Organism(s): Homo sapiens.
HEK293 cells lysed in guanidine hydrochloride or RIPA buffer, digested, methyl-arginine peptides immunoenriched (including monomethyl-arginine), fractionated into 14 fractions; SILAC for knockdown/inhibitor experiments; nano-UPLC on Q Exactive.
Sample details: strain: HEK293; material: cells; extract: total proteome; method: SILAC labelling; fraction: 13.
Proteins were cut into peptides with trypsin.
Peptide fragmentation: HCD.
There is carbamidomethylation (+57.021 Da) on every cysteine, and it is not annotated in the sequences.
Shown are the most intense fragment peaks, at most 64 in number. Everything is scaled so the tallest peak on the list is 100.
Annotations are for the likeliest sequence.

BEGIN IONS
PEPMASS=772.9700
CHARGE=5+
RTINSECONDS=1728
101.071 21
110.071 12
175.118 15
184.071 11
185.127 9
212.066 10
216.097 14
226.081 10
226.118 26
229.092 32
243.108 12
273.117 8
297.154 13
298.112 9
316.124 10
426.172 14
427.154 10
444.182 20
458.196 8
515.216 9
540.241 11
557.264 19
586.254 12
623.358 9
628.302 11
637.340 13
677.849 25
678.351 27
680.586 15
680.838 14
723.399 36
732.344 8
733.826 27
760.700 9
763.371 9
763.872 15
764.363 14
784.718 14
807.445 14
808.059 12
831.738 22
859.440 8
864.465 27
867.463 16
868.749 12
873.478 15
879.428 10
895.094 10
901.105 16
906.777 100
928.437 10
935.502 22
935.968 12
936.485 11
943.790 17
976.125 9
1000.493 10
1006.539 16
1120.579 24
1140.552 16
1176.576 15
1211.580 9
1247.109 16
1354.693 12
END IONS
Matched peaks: 175.118 = y1; 623.358 = y5; 807.445 = y7; 864.465 = y8; 935.502 = y9; 1006.539 = y10; 1120.579 = y11; 1354.693 = y13; 677.849 = y13^2; 879.428 = y17^2; 935.968 = y18^2; 1140.552 = y22^2; 760.700 = y22^3; 1211.580 = y24^2; 808.059 = y24^3; 1247.109 = y25^2; 831.738 = y25^3; 906.777 = y27^3; 229.092 = b2; 316.124 = b3; 444.182 = b4; 557.264 = b5; 628.302 = b6; 212.066 = b2-NH3; 298.112 = b3-H2O; 426.172 = b4-H2O; 427.154 = b4-NH3; 540.241 = b5-NH3; 185.127 = int(IA); 216.097 = int(SQ); 226.118 = int(QP); 243.108 = int(QN); 273.117 = int(SGQ); 297.154 = int(PQA); 101.071 = immonium Q; 110.071 = immonium H; 678.351 = y13^2 M+1
Peptide candidates:
1) NNSQIASGQNQPQAAAGSHQLSMGQPHNAAGPSPHTLR picked at isotope +1: 75%
Precursor neutral mass: 3859.814 Da (M+1 peak)